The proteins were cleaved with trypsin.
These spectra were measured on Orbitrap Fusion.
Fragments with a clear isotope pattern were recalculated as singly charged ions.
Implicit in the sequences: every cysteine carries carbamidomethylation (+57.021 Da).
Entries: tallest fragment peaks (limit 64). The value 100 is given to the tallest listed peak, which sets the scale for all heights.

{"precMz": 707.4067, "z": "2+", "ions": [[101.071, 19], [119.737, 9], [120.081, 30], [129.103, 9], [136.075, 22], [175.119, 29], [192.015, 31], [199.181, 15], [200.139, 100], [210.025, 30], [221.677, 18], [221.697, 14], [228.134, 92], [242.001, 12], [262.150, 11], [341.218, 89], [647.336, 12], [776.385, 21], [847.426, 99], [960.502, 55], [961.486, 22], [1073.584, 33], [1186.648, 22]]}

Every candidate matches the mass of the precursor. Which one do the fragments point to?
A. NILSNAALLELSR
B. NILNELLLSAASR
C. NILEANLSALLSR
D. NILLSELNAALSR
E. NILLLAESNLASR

Answer: E

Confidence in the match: confident
What each peak is: 175.119 y1, 262.150 y2, 647.336 y6, 776.385 y7, 847.426 y8, 960.502 y9, 1073.584 y10, 228.134 b2, 341.218 b3, 200.139 a2